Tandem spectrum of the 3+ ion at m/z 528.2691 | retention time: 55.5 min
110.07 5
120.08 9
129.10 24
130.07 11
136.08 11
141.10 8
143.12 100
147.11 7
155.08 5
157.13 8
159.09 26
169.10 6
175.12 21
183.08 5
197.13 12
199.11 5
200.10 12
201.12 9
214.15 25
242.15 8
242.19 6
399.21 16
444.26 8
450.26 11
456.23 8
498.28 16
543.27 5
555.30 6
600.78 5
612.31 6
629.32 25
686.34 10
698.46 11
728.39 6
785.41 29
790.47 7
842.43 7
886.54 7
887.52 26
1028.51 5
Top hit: [+57.0215]-LAQANGWGVMVSHR
Confidence: more likely than not, 70%
Competing matches: another sequence or form - less likely, 30%
Precursor neutral mass: 1581.785 Da
Matched peaks: imm(H) (110.07); a1 (143.12); imm(W) (159.09); y1 (175.12); int AQ (200.10); a2 (214.15); b2 (242.15); y3 (399.21); y4 (498.28); b6 (612.31); y5 (629.32); y6 (728.39); y7 (785.41); y9 (1028.51)

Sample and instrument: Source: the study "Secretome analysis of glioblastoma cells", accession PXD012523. The sample was obtained from Homo sapiens. The sample: strain: LN308 glioblastoma cell line; material: conditioned medium (secretome); medium: serum-free DMEM; extract: ethanol-precipitated proteins, tryptic digest. Proteins were proteolysed with trypsin. For these measurements the instrument was Q Exactive and fragmentation was done by HCD.